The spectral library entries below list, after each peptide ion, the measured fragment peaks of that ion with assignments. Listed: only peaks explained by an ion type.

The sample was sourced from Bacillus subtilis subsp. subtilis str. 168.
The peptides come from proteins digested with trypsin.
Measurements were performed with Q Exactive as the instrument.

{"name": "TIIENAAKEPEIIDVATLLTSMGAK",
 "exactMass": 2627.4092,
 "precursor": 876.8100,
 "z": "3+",
 "peak_list": [[129.103,238,"y1-H2O"],[147.113,174,"y1"],[187.144,999,"a2"],[201.124,363,"y2-NH3"],[215.139,909,"b2"],[218.150,73,"y2"],[227.103,237,"internal EP"],[229.118,231,"internal ID"],[243.134,124,"internal IE"],[275.171,216,"y3"],[328.223,228,"b3"],[340.188,166,"internal PEI"],[342.202,75,"internal IID"],[357.176,106,"internal IEN"],[406.213,212,"y4"],[457.266,107,"b4"],[493.245,437,"y5"],[568.299,263,"internal PEIID"],[594.291,673,"y6"],[625.317,90,"b6-NH3"],[642.345,119,"b6"],[707.377,901,"y7"],[713.383,105,"b7"],[820.460,414,"y8"],[921.507,903,"y9"],[970.522,482,"b9"],[992.546,931,"y10"],[1091.612,207,"y11"],[1188.627,98,"y12-H2O"],[1196.616,712,"b11"],[1206.642,689,"y12"],[1309.701,691,"b12"],[1319.724,191,"y13"],[1422.775,157,"b13"],[1537.811,584,"b14"],[1636.881,97,"b15"],[1790.940,145,"b17-H2O"]]}
Match confidence: 99%

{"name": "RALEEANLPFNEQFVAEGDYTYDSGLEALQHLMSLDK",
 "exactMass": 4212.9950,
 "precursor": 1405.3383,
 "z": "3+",
 "peak_list": [[147.114,47,"y1"],[262.140,101,"y2"],[462.258,133,"y4"],[470.274,71,"b4"],[593.296,103,"y5"],[670.352,49,"b6"],[692.853,83,"b12²⁺"],[706.380,87,"y6"],[771.393,81,"y14²⁺"],[784.396,105,"b7"],[843.438,160,"y7"],[869.487,136,"a8"],[880.445,48,"b8-NH3"],[897.479,999,"b8"],[971.485,50,"y8"],[1137.597,45,"y10-H2O"],[1141.597,51,"b10"],[1155.618,52,"y10"],[1255.659,79,"b11"],[1284.654,103,"y11"],[1384.662,79,"b12"],[1397.770,55,"y12"],[1512.736,112,"b13"],[1541.829,120,"y14"],[1656.802,46,"y15"],[1659.817,237,"b14"],[3317.569,197,"y29"]]}
Match confidence: 99%